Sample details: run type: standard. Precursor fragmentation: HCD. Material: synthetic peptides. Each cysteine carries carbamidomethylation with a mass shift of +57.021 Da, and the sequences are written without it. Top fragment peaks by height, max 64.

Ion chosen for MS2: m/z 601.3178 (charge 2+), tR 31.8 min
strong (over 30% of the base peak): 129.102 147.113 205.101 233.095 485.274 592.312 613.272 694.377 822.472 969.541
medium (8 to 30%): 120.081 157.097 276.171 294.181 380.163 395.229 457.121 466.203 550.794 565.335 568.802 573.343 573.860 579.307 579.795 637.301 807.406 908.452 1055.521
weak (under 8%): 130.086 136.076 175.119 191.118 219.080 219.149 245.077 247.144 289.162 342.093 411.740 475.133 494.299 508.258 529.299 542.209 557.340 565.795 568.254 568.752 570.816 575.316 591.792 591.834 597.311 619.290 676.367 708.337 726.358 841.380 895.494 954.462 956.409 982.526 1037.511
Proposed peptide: TMFKEAVTFK (99%)
Modifications: none
Formula: C56H88N12O15S
Theoretical neutral mass: 1200.6213 Da
Share of listed intensity explained: 71%
Backbone bonds with an ion: 9 of 9
Observed mass: 1200.621 Da
Residues the ladder does not order: none
Peak annotations:
485.27 y8²⁺
969.54 y8
205.10 a2
233.10 b2
694.38 y6
592.31 precursor-H2O²⁺
822.47 y7
129.10 y1-H2O
147.11 y1
550.79 y9²⁺
294.18 y2
276.17 y2-H2O
395.23 y3
565.34 y5
120.08 Imm-F
380.16 b3
908.45 b8
807.41 b7
1055.52 b9
637.30 b5
411.74 y7²⁺
130.09 y1-NH3
676.37 y6-H2O
494.30 y4
708.34 b6
508.26 b4
619.29 b5-H2O
1037.51 b9-H2O